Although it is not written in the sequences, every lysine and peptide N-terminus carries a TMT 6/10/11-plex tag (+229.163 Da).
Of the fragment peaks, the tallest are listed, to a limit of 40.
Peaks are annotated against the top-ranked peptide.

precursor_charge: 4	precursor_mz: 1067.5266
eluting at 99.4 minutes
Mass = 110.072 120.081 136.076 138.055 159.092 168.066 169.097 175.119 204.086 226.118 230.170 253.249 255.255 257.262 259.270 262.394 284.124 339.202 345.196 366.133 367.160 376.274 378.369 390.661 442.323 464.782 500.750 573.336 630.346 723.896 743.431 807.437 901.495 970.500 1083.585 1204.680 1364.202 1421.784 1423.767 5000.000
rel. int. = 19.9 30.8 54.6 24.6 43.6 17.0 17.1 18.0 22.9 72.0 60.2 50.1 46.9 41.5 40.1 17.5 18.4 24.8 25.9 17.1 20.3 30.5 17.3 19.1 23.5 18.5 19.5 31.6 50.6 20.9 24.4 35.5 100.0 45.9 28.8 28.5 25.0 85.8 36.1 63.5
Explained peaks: y1 +R at 175.119, y5 at 573.336, y7 +SF at 807.437, y8 +Y at 970.500, y9 +I at 1083.585, y13 at 1421.784, b1 +D at 345.196, b3 +WV at 630.346, b4 +L at 743.431, b6 +GT at 901.495, internal PA at 169.097, internal PAG at 226.118, internal PEG at 284.124, internal PAGL at 339.202, internal YSD at 366.133, imm F at 120.081, imm Y at 136.076, imm W at 159.092, intact tag at 230.170
Leading candidate: DWVLGTPEGTWVSM[+15.9949]GVYSDGSYNVPAGLIYSFPVTTR (good, 90%)
PTMs: oxidation on M14
Calculated mass: 4266.0823 Da
Explained intensity: 57%
Cleavages seen: 10 of 36
From protein: Malate dehydrogenase (KIW84_063608, A0A9D5A7Y5)
Residues: 257-293
Taxon: Pisum sativum
Residues whose order the peaks leave open: W2-V3, G5-T6, P7-V24, P25-L28, S31-F32, P33-T36

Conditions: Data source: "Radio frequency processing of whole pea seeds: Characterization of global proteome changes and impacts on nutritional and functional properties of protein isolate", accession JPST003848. The sample was sourced from Lathyrus oleraceus subsp. oleraceus. Sample conditions: material: seed protein isolate. Digestion protease: trypsin. The measurements were made on Q Exactive.